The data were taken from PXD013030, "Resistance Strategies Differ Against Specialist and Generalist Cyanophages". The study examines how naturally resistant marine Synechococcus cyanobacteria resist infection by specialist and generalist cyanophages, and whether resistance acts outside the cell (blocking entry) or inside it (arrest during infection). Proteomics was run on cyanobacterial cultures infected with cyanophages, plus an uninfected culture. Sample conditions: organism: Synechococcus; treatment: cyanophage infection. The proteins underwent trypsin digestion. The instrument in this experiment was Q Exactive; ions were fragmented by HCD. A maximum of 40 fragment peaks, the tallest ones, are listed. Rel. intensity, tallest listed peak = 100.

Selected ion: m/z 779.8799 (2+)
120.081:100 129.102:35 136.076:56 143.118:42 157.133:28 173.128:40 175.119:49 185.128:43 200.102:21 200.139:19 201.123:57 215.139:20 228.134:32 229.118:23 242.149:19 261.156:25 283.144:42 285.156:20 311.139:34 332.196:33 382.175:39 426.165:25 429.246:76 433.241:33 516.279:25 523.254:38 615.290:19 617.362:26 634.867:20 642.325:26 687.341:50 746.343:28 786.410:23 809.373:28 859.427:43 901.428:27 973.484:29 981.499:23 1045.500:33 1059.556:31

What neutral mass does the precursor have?
1557.745 Da, from (m/z − 1.00728) × 2.

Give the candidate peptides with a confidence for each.
#1 LAFYDYVGNSPAKGG	secure, 99%

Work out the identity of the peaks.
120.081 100 F immonium
129.102 35 ?
136.076 56 Y immonium
143.118 42 ?
157.133 28 a2
173.128 40 ?
175.119 49 ?
185.128 43 b2
200.102 21 ?
200.139 19 ?
201.123 57 ?
215.139 20 ?
228.134 32 ?
229.118 23 ?
242.149 19 ?
261.156 25 y3
283.144 42 ?
285.156 20 ?
311.139 34 ?
332.196 33 b3
382.175 39 int(AFY)
426.165 25 int(FYD)
429.246 76 y5
433.241 33 ?
516.279 25 y6
523.254 38 ?
615.290 19 ?
617.362 26 ?
634.867 20 ?
642.325 26 ?
687.341 50 y8
746.343 28 ?
786.410 23 y9
809.373 28 ?
859.427 43 ?
901.428 27 ?
973.484 29 ?
981.499 23 ?
1045.500 33 ?
1059.556 31 ?

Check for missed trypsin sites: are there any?
It contains 1, located after K13.

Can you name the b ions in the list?
b2 and b3.